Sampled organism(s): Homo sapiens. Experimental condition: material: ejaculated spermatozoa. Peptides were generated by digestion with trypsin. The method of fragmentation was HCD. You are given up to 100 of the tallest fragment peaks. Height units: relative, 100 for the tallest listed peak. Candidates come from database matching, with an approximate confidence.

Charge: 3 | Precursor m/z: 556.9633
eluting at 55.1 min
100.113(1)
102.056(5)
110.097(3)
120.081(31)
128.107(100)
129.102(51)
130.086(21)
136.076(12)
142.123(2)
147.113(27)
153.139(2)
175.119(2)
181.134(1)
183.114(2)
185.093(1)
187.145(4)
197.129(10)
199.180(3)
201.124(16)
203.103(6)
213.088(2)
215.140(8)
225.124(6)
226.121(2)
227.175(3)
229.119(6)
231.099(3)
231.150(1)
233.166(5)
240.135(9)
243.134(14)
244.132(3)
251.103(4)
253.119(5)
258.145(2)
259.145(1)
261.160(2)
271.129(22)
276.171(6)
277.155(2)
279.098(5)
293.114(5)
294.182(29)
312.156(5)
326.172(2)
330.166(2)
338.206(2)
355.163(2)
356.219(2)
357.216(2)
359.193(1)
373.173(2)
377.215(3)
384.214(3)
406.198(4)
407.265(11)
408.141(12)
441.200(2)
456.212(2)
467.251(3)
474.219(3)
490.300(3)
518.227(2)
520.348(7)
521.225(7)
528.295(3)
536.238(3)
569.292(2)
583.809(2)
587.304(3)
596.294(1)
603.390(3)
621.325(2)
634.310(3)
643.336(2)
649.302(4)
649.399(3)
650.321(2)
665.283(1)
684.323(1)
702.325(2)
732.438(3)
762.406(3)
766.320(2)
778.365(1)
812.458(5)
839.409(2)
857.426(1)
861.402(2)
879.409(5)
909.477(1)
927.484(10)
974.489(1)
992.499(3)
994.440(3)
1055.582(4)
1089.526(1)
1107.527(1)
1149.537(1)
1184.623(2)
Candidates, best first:
1. [+42.0106]-LDLTEKDYEILFK [0.99]
Modified residues: acetylation on the N-terminus | Precursor mass error: +1.4 ppm | Bond coverage: 11 of 12 | Organism: Homo sapiens
Fragment assignments: 102.056 (immonium E) | 120.081 (immonium F) | 128.107 (a1) | 129.102 (y1-H2O) | 130.086 (y1-NH3) | 136.076 (immonium Y) | 147.113 (y1) | 187.145 (int(LT-CO)) | 197.129 (int(LT-H2O)) | 199.180 (int(IL-CO)) | 201.124 (int(DL-CO)) | 203.103 (int(TE-CO)) | 213.088 (int(TE-H2O)) | 215.140 (int(LT)) | 227.175 (int(IL)) | 229.119 (int(DL)) | 231.099 (int(TE)) | 233.166 (int(LF-CO)) | 240.135 (int(EK-H2O)) | 243.134 (a2) | 244.132 (int(KD)) | 251.103 (int(DY-CO)) | 253.119 (b2-H2O) | 258.145 (int(EK)) | 261.160 (int(LF)) | 271.129 (b2) | 276.171 (y2-H2O) | 277.155 (y2-NH3) | 279.098 (int(DY)) | 293.114 (int(YE)) | 294.182 (y2) | 312.156 (int(DLT-H2O)) | 330.166 (int(DLT)) | 355.163 (int(EKD-H2O)) | 356.219 (a3) | 359.193 (int(TEK)) | 373.173 (int(EKD)) | 384.214 (b3) | 406.198 (int(YEI)) | 407.265 (y3) | 408.141 (int(DYE)) | 467.251 (b4-H2O) | 474.219 (int(TEKD)) | 520.348 (y4) | 521.225 (int(DYEI)) | 528.295 (y8^2) | 536.238 (int(EKDY)) | 583.809 (y9-H2O^2) | 596.294 (b5-H2O) | 643.336 (y10^2) | 649.399 (y5) | 812.458 (y6) | 839.409 (b7-H2O) | 857.426 (b7) | 909.477 (y7-H2O) | 927.484 (y7) | 1055.582 (y8) | 1149.537 (b9) | 1184.623 (y9)